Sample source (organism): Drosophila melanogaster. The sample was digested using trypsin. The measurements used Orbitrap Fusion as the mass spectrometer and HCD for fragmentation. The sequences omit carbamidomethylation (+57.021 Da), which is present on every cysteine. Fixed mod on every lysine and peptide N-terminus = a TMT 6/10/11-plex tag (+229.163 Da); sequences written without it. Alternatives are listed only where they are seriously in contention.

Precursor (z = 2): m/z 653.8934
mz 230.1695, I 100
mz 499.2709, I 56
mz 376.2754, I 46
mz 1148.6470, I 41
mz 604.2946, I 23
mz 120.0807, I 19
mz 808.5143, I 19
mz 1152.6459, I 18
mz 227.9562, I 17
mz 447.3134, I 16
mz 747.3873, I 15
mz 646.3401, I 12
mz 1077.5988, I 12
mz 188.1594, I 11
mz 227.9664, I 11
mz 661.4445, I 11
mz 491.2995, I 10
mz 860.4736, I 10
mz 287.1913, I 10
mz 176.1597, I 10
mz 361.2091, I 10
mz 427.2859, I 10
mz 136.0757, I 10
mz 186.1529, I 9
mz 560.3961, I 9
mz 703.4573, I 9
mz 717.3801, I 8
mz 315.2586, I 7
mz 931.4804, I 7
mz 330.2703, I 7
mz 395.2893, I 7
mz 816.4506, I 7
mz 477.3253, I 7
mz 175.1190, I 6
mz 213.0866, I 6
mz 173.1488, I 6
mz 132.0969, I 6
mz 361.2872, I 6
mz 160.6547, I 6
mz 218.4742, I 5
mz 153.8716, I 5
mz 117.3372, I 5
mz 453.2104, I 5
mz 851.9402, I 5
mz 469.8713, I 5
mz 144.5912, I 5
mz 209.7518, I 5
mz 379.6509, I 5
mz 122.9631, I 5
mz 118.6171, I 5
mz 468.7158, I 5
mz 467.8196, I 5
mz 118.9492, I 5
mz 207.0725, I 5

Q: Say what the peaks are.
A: y1+ +K (376.2754), y2+ +A (447.3134), y3+ +I (560.3961), y4+ +T (661.4445), y5+ +F (808.5143), b1+ +G (287.1913), b3+ +PN[+0.9840] (499.2709), b4+ +F (646.3401), b5+ +T (747.3873), b6+ +I (860.4736), imm. F (120.0807), cleaved tag (230.1695)

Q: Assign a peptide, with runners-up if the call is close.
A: GPN[+0.9840]FTIAK 98%

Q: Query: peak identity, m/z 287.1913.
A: m/z 287.1913 is labelled b1+, which refers to the first residue (G), charge 1+.

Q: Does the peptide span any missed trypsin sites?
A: It has none.

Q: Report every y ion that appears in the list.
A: y1, y2, y3, y4 and y5.

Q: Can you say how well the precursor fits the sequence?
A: The deviation from the calculated m/z of 653.8922 is +1.8 ppm.